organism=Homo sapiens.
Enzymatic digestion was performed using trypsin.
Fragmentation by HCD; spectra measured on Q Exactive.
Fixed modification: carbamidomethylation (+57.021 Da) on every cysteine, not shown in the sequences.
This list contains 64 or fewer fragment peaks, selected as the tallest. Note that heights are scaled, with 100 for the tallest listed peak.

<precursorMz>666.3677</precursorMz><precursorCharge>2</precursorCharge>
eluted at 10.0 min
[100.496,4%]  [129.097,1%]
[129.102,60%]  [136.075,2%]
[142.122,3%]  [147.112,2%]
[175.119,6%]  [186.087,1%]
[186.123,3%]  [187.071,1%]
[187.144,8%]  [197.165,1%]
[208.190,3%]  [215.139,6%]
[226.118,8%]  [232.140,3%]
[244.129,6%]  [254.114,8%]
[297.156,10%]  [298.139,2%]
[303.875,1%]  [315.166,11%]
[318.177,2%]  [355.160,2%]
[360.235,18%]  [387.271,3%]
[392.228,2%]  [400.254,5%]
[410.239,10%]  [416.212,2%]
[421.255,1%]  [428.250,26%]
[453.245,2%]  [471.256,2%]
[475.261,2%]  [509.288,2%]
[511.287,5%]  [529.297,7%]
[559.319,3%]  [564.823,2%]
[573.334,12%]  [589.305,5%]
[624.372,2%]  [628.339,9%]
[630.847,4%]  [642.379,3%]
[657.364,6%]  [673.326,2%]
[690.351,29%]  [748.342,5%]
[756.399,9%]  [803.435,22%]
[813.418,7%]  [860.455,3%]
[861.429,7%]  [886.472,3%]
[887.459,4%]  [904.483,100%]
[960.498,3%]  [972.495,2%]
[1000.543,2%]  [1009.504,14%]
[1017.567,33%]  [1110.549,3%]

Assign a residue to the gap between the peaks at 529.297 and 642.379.
The distance between the peaks is 113.082, which fits the residue mass of leucine or isoleucine (L/I), 113.084.

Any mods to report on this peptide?
Yes, record deamidation on N2.

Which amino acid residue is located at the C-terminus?
Arginine, i.e. R.

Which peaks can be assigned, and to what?
175.119 y1+, 232.140 y2+, 360.235 y3+, 475.261 y4+, 589.305 y5+, 690.351 y6+, 803.435 y7+, 904.483 y8+, 1017.567 y9+, 509.288 y9++, 573.334 y10++, 630.847 y11++, 187.071 b2+, 315.166 b3+, 428.250 b4+, 529.297 b5+, 642.379 b6+, 972.495 b9+, 673.326 y6-NH3+, 886.472 y8-H2O+, 887.459 y8-NH3+, 1000.543 y9-NH3+, 564.823 y10-NH3++, 297.156 b3-H2O+, 298.139 b3-NH3+, 410.239 b4-H2O+, 511.287 b5-H2O+, 624.372 b6-H2O+, 400.254 a4+, 657.364 precursor-H2O++, 186.123 internal KG, 187.144 internal IT-CO, 215.139 internal IT, 244.129 internal N(deam)K

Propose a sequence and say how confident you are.
AN(deam)KITITNDKGR
Posterior probability: 0.99

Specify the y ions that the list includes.
y1, y2, y3, y4, y5, y6, y7, y8, y9, y10 and y11.